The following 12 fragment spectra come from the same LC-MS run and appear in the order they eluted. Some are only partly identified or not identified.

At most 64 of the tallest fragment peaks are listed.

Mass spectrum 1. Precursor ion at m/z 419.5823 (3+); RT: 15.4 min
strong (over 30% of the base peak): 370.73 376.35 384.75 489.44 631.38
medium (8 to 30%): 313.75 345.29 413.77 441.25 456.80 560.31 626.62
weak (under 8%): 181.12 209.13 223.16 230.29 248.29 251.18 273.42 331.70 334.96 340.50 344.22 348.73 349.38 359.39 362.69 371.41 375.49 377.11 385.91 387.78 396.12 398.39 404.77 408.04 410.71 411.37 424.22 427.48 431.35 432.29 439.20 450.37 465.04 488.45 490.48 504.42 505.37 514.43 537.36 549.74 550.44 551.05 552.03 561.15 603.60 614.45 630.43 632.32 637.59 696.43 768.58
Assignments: 376.35 y1 | 489.44 y2 | 626.62 y3 | 313.75 y3++ | 349.38 y4++ | 456.80 y6++ | 345.29 b1 | 560.31 b3 | 631.38 b4 | 384.75 b5++ | 441.25 b6++ | 490.48 y2 isotope | 561.15 b3 isotope | 632.32 b4 isotope
Leading candidate: [+229.1629]-N[+0.9840]SQAHLK[+229.1629] - high, 85% or [+229.1629]-NSQ[+0.9840]AHLK[+229.1629] - very low, 15%
Positional isomers that this scan does not fully resolve.

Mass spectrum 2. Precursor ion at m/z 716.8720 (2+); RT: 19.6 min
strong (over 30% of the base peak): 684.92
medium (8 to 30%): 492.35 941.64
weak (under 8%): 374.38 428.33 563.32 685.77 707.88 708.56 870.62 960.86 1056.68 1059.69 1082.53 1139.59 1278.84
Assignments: 374.38 y4 | 870.62 y10 | 941.64 y11 | 1056.68 y12 | 492.35 b2 | 563.32 b3 | 1059.69 b9 | 707.88 precursor-H2O++
Leading candidate: [+229.1629]-M[+15.9949]DAPVSGGVGAAR - high, 90%

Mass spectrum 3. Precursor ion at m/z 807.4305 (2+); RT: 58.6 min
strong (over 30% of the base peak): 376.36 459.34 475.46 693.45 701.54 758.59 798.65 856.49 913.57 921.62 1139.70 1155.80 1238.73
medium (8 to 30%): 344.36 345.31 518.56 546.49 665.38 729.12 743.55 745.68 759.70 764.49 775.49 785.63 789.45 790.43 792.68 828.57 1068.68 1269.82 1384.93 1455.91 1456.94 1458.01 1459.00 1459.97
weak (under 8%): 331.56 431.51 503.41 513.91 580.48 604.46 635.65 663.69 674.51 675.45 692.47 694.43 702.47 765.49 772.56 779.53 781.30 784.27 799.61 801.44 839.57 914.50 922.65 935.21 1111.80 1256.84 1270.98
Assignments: 376.36 y1 | 475.46 y2 | 604.46 y3 | 701.54 y4 | 758.59 y5 | 921.62 y6 | 1068.68 y7 | 1155.80 y8 | 1269.82 y9 | 635.65 y9++ | 345.31 b1 | 459.34 b2 | 546.49 b3 | 693.45 b4 | 856.49 b5 | 913.57 b6 | 1139.70 b8 | 1238.73 b9 | 675.45 b4-H2O | 839.57 b5-NH3 | 665.38 a4 | 798.65 precursor-H2O++ | 694.43 b4 isotope | 702.47 y4 isotope | 759.70 y5 isotope | 914.50 b6 isotope | 922.65 y6 isotope | 1270.98 y9 isotope
Leading candidate: [+229.1629]-N[+0.9840]NSFYGPEVK[+229.1629] - moderate, 75% or [+229.1629]-NN[+0.9840]SFYGPEVK[+229.1629] - very low, 25%
Positional isomers that this scan does not fully resolve.

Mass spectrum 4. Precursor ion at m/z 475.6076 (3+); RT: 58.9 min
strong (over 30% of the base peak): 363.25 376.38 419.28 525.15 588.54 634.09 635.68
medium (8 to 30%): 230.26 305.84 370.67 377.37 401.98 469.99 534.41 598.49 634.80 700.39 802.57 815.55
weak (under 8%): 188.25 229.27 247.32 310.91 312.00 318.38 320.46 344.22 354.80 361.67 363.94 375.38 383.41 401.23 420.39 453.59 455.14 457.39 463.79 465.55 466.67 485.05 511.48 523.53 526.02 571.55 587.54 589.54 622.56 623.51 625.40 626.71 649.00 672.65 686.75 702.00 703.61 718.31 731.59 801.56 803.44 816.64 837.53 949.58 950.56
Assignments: 376.38 y1 | 588.54 y3 | 363.25 y4++ | 344.22 b1 | 700.39 b4 | 419.28 b5++ | 950.56 b6 | 525.15 b7++ | 469.99 precursor-H2O+++ | 377.37 y1 isotope | 589.54 y3 isotope
Leading candidate: [+229.1629]-NINEDIVK[+229.1629] with a sodium ion in place of a proton (+21.982 Da) (unlocalised) - high, 90%

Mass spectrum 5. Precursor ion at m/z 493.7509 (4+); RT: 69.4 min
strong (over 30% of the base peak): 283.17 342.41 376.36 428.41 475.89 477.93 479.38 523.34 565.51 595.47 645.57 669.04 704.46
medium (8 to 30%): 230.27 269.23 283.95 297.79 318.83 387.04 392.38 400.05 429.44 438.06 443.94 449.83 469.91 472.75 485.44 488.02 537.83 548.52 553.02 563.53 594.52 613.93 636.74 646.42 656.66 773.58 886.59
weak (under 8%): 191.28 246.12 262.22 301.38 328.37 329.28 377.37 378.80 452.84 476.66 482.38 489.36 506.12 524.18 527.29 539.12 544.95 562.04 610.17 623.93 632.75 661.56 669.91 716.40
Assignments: 376.36 y1 | 548.52 y3 | 661.56 y4 | 400.05 y5++ | 537.83 y7++ | 595.47 y8++ | 669.04 y9++ | 704.46 y10++ | 329.28 b1 | 428.41 b2 | 565.51 b3 | 283.17 b3++ | 318.83 b4++ | 392.38 b5++ | 449.83 b6++ | 523.34 b7++ | 656.66 b9++ | 301.38 a1 | 377.37 y1 isotope | 429.44 b2 isotope
Leading candidate: [+229.1629]-VVHAFDM[+15.9949]EDLGDK[+229.1629] with a sodium ion in place of a proton (+21.982 Da) (unlocalised) - high, 90%

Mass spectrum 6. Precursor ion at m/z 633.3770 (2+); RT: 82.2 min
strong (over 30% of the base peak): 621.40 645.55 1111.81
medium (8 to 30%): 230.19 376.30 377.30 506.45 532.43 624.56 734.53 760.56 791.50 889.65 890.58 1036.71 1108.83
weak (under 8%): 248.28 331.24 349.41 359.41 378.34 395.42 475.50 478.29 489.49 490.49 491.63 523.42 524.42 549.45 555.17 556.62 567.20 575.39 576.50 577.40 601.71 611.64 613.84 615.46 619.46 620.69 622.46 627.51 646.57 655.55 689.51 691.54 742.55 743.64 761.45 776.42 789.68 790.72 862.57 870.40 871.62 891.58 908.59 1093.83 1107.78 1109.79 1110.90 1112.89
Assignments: 376.30 y1 | 475.50 y2 | 532.43 y3 | 645.55 y4 | 760.56 y5 | 889.65 y6 | 377.30 b1 | 506.45 b2 | 621.40 b3 | 734.53 b4 | 791.50 b5 | 890.58 b6 | 742.55 y5-H2O | 871.62 y6-H2O | 349.41 a1 | 478.29 a2 | 862.57 a6 | 624.56 precursor-H2O++ | 378.34 b1 isotope | 622.46 b3 isotope | 646.57 y4 isotope | 743.64 y5-H2O isotope | 761.45 y5 isotope | 891.58 b6 isotope
Leading candidate: [+229.1629]-FEDLGVK[+229.1629] - very high, 99%

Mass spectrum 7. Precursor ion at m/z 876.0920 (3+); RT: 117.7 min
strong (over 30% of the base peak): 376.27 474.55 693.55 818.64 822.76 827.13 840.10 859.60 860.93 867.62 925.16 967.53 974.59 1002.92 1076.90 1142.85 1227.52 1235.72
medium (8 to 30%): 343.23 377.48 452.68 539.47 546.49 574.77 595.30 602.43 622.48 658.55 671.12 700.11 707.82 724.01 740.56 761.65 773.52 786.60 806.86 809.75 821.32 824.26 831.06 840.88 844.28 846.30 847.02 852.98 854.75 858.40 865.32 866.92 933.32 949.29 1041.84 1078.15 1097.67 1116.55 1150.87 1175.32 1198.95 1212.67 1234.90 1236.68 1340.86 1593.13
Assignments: 376.27 y1 | 622.48 y3 | 693.55 y4 | 1234.90 y8 | 827.13 y12++ | 949.29 y14++ | 1041.84 y16++ | 1142.85 y18++ | 343.23 b1 | 474.55 b2 | 602.43 b4 | 859.60 b6 | 974.59 b7 | 967.53 b15++ | 1002.92 b16++ | 1076.90 b17++ or y17++
Leading candidate: [+229.1629]-LMAGQEDSNGC[+57.0215]INYEAFVK[+229.1629] with a sodium ion in place of a proton (+21.982 Da); the site is not settled - high, 90%

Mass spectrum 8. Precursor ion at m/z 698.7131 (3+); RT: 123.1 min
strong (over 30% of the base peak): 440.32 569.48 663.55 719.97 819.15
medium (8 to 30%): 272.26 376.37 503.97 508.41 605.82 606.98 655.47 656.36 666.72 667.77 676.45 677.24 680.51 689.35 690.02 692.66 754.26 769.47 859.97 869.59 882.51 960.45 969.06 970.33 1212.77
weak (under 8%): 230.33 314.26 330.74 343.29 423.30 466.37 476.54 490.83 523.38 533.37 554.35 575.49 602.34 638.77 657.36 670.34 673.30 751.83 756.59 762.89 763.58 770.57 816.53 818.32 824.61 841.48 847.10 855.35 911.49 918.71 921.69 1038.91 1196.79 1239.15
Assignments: 569.48 y5 | 656.36 y6 | 769.47 y7 | 882.51 y8 | 554.35 b3 | 869.59 b6 | 1212.77 b9 | 606.98 b9++ | 663.55 b10++ | 719.97 b11++ | 763.58 b12++ | 960.45 b16++ | 533.37 b8-H2O++ | 841.48 a6 | 440.32 y4 or b2 | 819.15 b13-H2O++ or y15-H2O++ | 692.66 precursor-H2O+++ | 657.36 y6 isotope | 770.57 y7 isotope
Leading candidate: [+229.1629]-LPNAN[+0.9840]ETLELLSEPPAR - moderate, 75% or [+229.1629]-LPN[+0.9840]ANETLELLSEPPAR - very low, 15%
Positional isomers that this scan does not fully resolve.

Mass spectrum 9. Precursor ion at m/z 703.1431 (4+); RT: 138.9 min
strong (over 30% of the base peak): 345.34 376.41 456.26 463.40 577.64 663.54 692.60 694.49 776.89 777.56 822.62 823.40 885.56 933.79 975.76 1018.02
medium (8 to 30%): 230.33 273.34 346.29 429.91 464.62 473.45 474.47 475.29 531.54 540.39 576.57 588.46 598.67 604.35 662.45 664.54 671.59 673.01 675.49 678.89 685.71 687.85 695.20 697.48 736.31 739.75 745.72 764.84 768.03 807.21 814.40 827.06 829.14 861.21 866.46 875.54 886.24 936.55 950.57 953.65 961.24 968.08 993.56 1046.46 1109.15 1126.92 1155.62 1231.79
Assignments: 376.41 y1 | 463.40 y2 | 576.57 y3 | 663.54 y4 | 577.64 y8++ | 822.62 y18+++ | 345.34 b1 | 531.54 b5++ | 736.31 b9++ | 764.84 b10++ | 829.14 b11++ | 885.56 b12++ | 961.24 b13++ | 1018.02 b14++ | 664.54 y4 isotope
Leading candidate: [+229.1629]-DPFDK[+229.1629]PSQPGELEILSISK[+229.1629], carrying a sodium ion in place of a proton (+21.982 Da) at an undetermined site - high, 90%

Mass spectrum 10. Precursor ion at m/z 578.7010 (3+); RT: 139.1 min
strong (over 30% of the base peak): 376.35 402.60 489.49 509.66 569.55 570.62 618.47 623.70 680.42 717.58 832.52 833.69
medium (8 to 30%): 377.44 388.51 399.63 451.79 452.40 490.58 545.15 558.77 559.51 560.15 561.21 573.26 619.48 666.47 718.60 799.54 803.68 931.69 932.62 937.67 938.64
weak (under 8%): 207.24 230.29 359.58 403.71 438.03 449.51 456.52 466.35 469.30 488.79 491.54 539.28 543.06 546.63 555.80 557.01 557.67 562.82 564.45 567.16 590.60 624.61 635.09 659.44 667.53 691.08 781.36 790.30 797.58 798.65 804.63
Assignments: 376.35 y1 | 489.49 y2 | 618.47 y3 | 717.58 y4 | 832.52 y5 | 931.69 y6 | 466.35 y6++ | 456.52 b2 | 569.55 b3 | 666.47 b4 | 803.68 b5 | 402.60 b5++ | 451.79 b6++ | 509.66 b7++ | 558.77 b8++ | 623.70 b9++ | 377.44 y1 isotope | 490.58 y2 isotope | 619.48 y3 isotope | 667.53 b4 isotope | 718.60 y4 isotope | 804.63 b5 isotope | 833.69 y5 isotope | 932.62 y6 isotope
Leading candidate: [+229.1629]-LILPHVDVQ[+0.9840]LK[+229.1629] - very high, 99%

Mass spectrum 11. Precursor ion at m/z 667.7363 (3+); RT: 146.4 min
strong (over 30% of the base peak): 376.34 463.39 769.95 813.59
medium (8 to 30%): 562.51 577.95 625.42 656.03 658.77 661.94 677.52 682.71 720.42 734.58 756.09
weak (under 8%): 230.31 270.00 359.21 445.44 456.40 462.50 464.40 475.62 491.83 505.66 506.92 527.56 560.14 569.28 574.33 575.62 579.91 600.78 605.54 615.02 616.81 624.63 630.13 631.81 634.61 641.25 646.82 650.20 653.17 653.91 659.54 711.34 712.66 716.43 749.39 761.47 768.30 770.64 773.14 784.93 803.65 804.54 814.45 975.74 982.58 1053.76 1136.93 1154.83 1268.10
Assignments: 376.34 y1 | 463.39 y2 | 562.51 y3 | 677.52 y4 | 734.58 y5 | 456.40 b2 | 682.71 b4 | 1053.76 b8 | 527.56 b8++ | 1154.83 b9 | 577.95 b9++ | 634.61 b10++ | 720.42 b12++ | 769.95 b13++ | 813.59 b14++ | 445.44 y2-H2O | 625.42 b10-H2O++ | 661.94 precursor-H2O+++ | 464.40 y2 isotope
Leading candidate: [+229.1629]-LLLINN[+0.9840]AATLGDVSK[+229.1629] - low, 50% or [+229.1629]-LLLIN[+0.9840]NAATLGDVSK[+229.1629] - low, 45%
Positional isomers that this scan does not fully resolve.

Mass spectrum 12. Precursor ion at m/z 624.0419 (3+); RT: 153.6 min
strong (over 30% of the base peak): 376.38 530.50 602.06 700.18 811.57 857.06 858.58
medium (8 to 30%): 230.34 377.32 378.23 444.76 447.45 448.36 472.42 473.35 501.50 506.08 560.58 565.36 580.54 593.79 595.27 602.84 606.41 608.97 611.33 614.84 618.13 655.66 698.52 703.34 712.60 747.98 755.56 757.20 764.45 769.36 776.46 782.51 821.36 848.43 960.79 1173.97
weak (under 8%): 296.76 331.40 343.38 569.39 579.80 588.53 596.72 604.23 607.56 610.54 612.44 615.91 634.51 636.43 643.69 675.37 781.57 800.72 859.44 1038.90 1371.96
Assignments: -
Leading candidate: no reliable match

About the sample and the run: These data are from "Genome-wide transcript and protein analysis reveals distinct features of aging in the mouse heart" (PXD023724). The analysed material came from Mus musculus. Whole hearts lysed in SDS buffer, reduced/alkylated, methanol/chloroform precipitated, Lys-C/trypsin digested, TMT 10-plex labelled, basic reversed-phase fractionated into 24 fractions, LC-MS/MS on Orbitrap Fusion. Proteins were subjected to digestion with trypsin. The spectra come from Orbitrap Fusion, and fragmentation was by CID. Expect fragment mass errors of up to 0.5 m/z.